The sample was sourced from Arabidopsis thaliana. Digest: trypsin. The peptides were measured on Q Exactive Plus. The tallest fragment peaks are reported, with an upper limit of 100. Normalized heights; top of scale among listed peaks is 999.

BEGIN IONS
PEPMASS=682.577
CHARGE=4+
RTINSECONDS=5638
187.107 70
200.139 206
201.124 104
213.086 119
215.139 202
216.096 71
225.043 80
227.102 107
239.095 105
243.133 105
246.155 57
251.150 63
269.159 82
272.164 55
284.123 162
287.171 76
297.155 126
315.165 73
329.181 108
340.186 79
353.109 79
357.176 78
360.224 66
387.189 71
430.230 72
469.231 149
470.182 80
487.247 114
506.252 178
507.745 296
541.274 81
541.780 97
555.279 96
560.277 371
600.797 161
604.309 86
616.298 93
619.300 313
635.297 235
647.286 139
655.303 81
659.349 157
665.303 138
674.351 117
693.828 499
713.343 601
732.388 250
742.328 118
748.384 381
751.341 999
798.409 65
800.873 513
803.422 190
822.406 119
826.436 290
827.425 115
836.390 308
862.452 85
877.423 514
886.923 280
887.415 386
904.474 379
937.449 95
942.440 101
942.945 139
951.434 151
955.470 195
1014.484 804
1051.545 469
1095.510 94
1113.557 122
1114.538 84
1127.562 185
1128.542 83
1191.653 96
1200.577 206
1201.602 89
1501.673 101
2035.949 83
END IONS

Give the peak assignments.
506.252 y4, 635.297 y5 +E, 748.384 y6 +I, 877.423 y7 +E, 1014.484 y8 +H, 507.745 y8 2+, 1113.557 y9 +V, 1200.577 y10 +S, 600.797 y10 2+, 693.828 y12 2+ +GE, 1501.673 y13 +D, 751.341 y13 2+, 800.873 y14 2+ +V, 836.390 y15 2+ +A, 886.923 y16 2+ +T, 951.434 y17 2+ +E, 200.139 b2 +AK, 329.181 b3 +E, 430.230 b4 +T, 487.247 b5 +G, 713.343 b7 +PE, 357.176 b7 2+, 826.436 b8 +I, 955.470 b9 +E, 1127.562 b11 +TA, 742.328 y13-H2O 2+, 942.440 y17-H2O 2+, 937.449 b9-H2O, 469.231 b9-H2O 2+, 555.279 b11-H2O 2+, 187.107 SV internal, 215.139 EI-CO internal, 227.102 PE internal, 243.133 EI internal, 284.123 GPE internal, 340.186 PEI internal, 387.189 TAVD internal, 942.945 y17-H2O 2+ isotope

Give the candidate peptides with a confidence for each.
AKETGPEIETAVDGESVHEIETTER
P(correct): 0.99